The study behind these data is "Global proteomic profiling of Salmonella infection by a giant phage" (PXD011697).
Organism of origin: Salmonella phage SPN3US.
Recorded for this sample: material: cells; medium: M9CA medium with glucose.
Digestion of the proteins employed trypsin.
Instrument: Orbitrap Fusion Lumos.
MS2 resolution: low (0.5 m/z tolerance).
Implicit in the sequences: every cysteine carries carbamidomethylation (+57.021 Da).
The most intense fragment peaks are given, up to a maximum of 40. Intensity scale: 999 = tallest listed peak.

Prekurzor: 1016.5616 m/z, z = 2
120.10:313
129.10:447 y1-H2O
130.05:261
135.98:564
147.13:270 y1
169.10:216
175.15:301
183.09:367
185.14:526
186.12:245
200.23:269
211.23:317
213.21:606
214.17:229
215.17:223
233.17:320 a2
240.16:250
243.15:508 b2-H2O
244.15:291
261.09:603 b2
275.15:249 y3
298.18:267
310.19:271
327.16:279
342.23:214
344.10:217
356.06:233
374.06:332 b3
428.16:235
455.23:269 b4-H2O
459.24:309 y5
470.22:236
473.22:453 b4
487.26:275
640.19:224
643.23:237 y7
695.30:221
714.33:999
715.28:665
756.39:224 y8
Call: YPIVTMATQAAELALALAGK 0.90
Modifications: none
Intensity explained: 31%
Measured neutral mass: 2031.109 Da
Stretches of unproven order: Y1-P2, T5-E12, A14-L15, A16-L17, A18-G19